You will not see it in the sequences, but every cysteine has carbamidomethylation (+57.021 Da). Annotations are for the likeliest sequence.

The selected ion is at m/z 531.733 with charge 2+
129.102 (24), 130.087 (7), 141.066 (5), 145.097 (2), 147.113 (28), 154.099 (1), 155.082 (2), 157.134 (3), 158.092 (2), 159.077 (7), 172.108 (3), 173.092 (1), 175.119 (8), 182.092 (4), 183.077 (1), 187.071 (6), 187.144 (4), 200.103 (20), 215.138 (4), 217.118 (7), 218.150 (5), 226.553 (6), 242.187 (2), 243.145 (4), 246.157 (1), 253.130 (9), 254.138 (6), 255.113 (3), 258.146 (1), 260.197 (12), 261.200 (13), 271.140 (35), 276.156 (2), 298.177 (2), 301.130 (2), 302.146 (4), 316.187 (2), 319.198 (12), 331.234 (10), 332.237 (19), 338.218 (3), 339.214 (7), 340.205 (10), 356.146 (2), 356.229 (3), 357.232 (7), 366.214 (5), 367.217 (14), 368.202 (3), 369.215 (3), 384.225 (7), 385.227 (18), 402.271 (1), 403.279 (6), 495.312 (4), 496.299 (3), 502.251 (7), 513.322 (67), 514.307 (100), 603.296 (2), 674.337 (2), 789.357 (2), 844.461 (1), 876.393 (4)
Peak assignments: 147.113 (y1); 276.156 (y2); 502.251 (y4); 603.296 (y5); 674.337 (y6); 789.357 (y7); 876.393 (y8); 187.071 (b2); 129.102 (y1-H2O); 130.087 (y1-NH3); 258.146 (y2-H2O); 159.077 (a2)
Candidate: GESDATPEEK
How sure: very likely, 90%
Modifications: none | Elemental formula: C42H67N11O21 | Share of listed intensity explained: 16% | From protein: DNA-directed RNA polymerase subunit beta (rpoB, H9UF09) | Position in protein: 864-873 | Measured neutral mass: 1061.451 Da | Order not shown by the fragments: G1-E2, P7-E8

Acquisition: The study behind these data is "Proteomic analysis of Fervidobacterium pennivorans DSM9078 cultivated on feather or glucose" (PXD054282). The sample comes from Fervidobacterium pennivorans DSM 9078. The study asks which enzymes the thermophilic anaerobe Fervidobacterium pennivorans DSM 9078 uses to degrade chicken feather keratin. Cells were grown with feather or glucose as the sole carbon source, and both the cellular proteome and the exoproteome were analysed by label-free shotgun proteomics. Sample details: strain: DSM 9078; genome: CP003260. Digestion was done with trypsin. The experiment used Orbitrap Exploris 480 as its mass spectrometer.